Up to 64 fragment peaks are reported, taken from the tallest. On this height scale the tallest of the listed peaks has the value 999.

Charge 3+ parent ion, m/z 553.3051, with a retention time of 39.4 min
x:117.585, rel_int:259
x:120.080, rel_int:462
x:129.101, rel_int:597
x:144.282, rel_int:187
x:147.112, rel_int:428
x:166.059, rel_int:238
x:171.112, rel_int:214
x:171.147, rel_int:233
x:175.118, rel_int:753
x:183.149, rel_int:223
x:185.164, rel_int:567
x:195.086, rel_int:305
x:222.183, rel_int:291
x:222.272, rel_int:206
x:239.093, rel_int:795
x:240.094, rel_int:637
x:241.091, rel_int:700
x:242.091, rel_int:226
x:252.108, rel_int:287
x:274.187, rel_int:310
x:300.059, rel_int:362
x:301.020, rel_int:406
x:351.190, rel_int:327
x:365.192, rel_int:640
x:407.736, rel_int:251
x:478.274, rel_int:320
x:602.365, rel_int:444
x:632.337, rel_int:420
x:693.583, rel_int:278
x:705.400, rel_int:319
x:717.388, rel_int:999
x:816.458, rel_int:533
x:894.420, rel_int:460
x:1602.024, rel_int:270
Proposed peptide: IGGHLVAGHVDGVGTIR
Estimated probability: 0.99
Molecular formula: C72H120N24O21 | Monoisotopic mass: 1656.9060 Da | Precursor mass error: -7.5 ppm | Explained intensity: 32% | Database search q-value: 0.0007 | Neutral mass: 1656.893 Da | Stretches of unproven order: I1-G2, G3-H4, V6-G8, G12-I16
Peaks accounted for:
- b2, 171.112
- y1, 175.118
- GGH internal, 252.108
- b4, 365.192
- b5, 478.274
- y6, 602.365
- b8, 705.400
- y7, 717.388
- y8, 816.458

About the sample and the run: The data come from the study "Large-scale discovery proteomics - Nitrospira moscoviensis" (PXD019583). The analysed material came from Nitrospira moscoviensis. Experimental condition: run type: fraction series; strain: M-1; genome: NZ_CP011801.1; material: cells; medium: NOB mineral salts medium with nitrite; setting: membrane bioreactor, steady state; extract: soluble protein fraction, high pH reversed-phase fractionated; fraction: high pH fraction 6. Protein cleavage by trypsin. Instrument for these spectra: Q Exactive.